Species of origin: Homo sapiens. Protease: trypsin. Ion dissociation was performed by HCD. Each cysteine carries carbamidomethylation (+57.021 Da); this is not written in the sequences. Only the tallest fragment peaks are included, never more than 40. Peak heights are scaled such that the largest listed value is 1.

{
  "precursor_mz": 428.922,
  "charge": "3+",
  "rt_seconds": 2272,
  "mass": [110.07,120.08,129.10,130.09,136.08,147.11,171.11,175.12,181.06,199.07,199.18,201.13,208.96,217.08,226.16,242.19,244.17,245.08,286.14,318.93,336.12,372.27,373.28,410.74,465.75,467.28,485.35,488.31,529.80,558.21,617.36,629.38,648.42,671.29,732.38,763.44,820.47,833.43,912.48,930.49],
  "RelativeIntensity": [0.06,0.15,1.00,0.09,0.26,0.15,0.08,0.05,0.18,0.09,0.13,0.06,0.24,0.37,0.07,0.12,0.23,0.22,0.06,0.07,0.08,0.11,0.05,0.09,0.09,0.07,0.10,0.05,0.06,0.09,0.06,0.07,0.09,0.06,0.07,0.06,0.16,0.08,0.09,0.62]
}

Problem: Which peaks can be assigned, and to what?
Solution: 129.10 = y1-H2O | 930.49 = y8 | 147.11 = y1 | 199.18 = a2 | 242.19 = y2-H2O | 130.09 = y1-NH3 | 465.75 = y8²⁺ | 558.21 = internal PTDEN(deam) | 912.48 = b8 | 833.43 = y7 | 732.38 = y6 | 617.36 = y5 | 671.29 = internal PTDEN(deam)L | 529.80 = y9²⁺ | 373.28 = y3 | 488.31 = y4

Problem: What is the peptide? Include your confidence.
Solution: ILKPTDEN(deam)LLK - 0.99

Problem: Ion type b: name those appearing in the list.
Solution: b8.

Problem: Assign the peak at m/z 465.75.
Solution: The ion y8²⁺ gives the peak at m/z 465.75; it corresponds to the last 8 residues (PTDENLLK), charge 2+.